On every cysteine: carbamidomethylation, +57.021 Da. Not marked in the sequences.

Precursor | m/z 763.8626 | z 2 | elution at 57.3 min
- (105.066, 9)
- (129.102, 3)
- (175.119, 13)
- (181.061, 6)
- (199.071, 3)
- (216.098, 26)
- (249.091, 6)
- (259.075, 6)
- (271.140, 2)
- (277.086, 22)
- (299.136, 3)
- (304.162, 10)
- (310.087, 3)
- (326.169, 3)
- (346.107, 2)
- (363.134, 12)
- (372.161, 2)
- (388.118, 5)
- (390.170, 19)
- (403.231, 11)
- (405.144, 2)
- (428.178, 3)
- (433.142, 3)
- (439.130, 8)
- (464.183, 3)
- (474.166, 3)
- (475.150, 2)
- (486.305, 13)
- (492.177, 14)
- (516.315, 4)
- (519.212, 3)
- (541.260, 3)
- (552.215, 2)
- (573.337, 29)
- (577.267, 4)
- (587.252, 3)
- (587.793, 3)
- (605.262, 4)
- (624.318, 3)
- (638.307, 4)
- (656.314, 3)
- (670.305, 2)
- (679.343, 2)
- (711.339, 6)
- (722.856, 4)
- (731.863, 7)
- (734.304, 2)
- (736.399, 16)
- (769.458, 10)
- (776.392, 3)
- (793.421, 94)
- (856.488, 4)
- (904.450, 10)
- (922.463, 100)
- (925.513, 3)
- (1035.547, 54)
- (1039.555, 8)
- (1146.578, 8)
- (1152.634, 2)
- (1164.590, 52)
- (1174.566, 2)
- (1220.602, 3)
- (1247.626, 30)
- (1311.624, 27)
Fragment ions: 922.463 y8, 793.421 y7, 1035.547 y9, 1164.590 y10, 1247.626 y11-64, 573.337 y5, 1311.624 y11, 216.098 b2, 277.086 int M(ox)E, 390.170 int M(ox)EL, 736.399 y6, 492.177 b4, 175.119 y1, 363.134 b3, 403.231 y3, 304.162 y2, 904.450 y8-18, 1146.578 y10-18, 731.863 prec-64^2+, 259.075 int M(ox)E-18, 711.339 y12-18^2+, 249.091 int M(ox)E-28, 516.315 y4, 605.262 b5, 577.267 a5, 474.166 b4-18, 541.260 b5-64, 519.212 int M(ox)ELE, 299.136 b3-64, 587.252 b5-18, 199.071 b2-17, 656.314 y11^2+, 624.318 y11-64^2+, 428.178 b4-64, 464.183 a4, 776.392 y7-17, 670.305 b6-64, 734.304 b6, 372.161 int M(ox)EL-18, 475.150 b4-17, 346.107 b3-17, 405.144 int QM(ox)E
Proposed peptide: SQM(ox)ELEGYGLVER 0.99
Mods: oxidation on M3
Elemental formula: C64H103N17O24S
Theoretical neutral mass: 1525.7083 Da
Bond coverage: 11 of 12
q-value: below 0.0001
From protein: Arginine decarboxylase (TGME49_280700, A0A125YK43)
Position in protein: 795-807
Neutral mass: 1525.711 Da
Order not fixed by the main ion series: S1-Q2

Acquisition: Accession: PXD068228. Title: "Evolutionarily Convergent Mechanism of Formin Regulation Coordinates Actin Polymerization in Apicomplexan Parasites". The sample is from Toxoplasma gondii ME49. Experimental condition: strain: ME49; extract: in-gel tryptic digest. Enzymatic digestion was performed using trypsin. Instrument used: Orbitrap Eclipse.